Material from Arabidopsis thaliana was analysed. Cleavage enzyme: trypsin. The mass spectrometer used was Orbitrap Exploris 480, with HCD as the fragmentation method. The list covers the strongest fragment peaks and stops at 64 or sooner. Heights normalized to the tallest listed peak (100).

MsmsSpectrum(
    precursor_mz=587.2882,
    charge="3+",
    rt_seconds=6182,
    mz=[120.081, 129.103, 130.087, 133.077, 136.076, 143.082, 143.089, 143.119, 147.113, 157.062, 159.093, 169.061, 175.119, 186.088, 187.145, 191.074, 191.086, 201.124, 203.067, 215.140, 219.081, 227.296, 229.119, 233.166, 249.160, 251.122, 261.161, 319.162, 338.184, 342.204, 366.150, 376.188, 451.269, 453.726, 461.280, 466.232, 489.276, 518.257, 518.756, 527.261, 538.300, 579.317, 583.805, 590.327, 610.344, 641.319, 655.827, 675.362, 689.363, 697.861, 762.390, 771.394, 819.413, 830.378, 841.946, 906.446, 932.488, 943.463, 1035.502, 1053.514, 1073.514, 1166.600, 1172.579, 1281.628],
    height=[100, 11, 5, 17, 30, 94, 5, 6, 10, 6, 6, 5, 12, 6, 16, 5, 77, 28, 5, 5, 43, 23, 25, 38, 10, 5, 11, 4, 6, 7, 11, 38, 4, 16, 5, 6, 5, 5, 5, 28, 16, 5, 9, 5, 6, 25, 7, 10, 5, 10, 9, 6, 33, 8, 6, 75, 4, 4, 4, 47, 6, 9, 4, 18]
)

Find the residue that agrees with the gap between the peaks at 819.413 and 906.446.
The residue matching the gap of 87.033 is serine (S), residue mass 87.032.

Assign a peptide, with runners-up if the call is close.
SMFLDLFSGSHSYLR [0.99]

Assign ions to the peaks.
- 175.119: y1
- 451.269: y3
- 538.300: y4
- 675.362: y5
- 338.184: y5 2+
- 762.390: y6
- 819.413: y7
- 906.446: y8
- 453.726: y8 2+
- 1053.514: y9
- 527.261: y9 2+
- 1166.600: y10
- 583.805: y10 2+
- 1281.628: y11
- 641.319: y11 2+
- 697.861: y12 2+
- 771.394: y13 2+
- 219.081: b2
- 366.150: b3
- 1035.502: y9-H2O
- 518.257: y9-H2O 2+
- 191.086: a2
- 201.124: internal LD-CO
- 229.119: internal LD
- 233.166: internal FL-CO
- 261.161: internal FL
- 342.204: internal LDL
- 376.188: internal FLD
- 489.276: internal FLDL
- 120.081: imm(F)
- 136.076: imm(Y)
- 518.756: y9-H2O 2+ isotope

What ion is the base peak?
Peak at m/z 120.081, assigned imm(F): the immonium ion of phenylalanine.

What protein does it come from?
Coatomer subunit alpha-2 (At2g21390, Q9SJT9), residues 952 to 966; number of other genes with the same peptide: 1.

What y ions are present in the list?
y1, y3, y4, y5, y6, y7, y8, y9, y10, y11, y12 and y13.